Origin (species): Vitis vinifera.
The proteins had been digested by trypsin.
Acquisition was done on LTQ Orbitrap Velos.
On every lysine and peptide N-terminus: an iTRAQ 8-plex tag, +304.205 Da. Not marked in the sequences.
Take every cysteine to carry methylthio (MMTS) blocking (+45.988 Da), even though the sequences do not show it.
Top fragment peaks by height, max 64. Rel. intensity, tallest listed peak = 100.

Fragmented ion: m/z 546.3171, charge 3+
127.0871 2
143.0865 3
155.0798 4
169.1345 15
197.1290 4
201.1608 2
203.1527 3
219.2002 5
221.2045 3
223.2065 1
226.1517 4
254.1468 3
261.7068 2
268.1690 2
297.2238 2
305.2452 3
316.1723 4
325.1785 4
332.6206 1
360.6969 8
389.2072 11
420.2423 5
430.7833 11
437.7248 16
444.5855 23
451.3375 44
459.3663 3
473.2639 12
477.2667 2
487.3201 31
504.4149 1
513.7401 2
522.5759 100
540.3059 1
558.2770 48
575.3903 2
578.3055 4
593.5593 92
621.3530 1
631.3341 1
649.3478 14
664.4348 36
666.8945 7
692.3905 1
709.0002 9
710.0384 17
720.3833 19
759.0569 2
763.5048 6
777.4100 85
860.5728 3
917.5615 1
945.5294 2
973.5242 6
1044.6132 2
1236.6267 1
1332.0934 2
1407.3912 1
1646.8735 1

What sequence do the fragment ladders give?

The uncharged mass of the precursor at m/z 546.3171 (3+) is 1635.929 Da.

y ions read from the C-terminal end; the starting point is water plus a proton (19.018):
y? 664.4348: +645.4170 = a stretch that the mass alone does not identify
y? 763.5048: +99.0700 = V
y? 860.5728: +97.0680 = P
From the final y ion to the full peptide (MH+): 776.36 = a stretch that the mass alone does not identify

b-ion series, N-terminus onward, starting at 1.007 (a proton):
b1 420.2423: +419.2350 = tentatively D, after taking off the terminal +304.21
b2 477.2667: +57.0244 = G
b3 578.3055: +101.0388 = T
b4 649.3478: +71.0423 = A
b5 720.3833: +71.0355 = A
b6 777.4100: +57.0267 = G
b8 973.5242: +196.1142 = a gap that fits P + V (order open)
Last b -> MH+ - H2O (whole peptide): 645.40 = a stretch that the mass alone does not identify

Reading, N- to C-terminus: {419.2350}GTAAGPV{645.4170} (unresolved stretches are given as masses).

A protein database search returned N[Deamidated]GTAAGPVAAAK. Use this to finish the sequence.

The gap of 419.2350 is [iTRAQ8plex]-N[Deamidated], calculated 419.232.
The gap of 645.4170 is AAAK[iTRAQ8plex], calculated 645.412.
Calculated mass 1635.941 Da; observed 1635.929 Da.

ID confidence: 0.99
Assignments: 664.4348 is y4, 763.5048 is y5 +V, 860.5728 is y6 +P, 430.7833 is y6^2+, 917.5615 is y7 +G, 420.2423 is b1 +N[Deamidated], 477.2667 is b2 +G, 578.3055 is b3 +T, 649.3478 is b4 +A, 720.3833 is b5 +A, 777.4100 is b6 +G, 973.5242 is b8 +PV, 575.3903 is y3-H2O, 631.3341 is b4-H2O, 621.3530 is a4, 692.3905 is a5, 945.5294 is a8, 540.3059 is parent-H2O^3+, 254.1468 is internal GPV, 268.1690 is internal PVA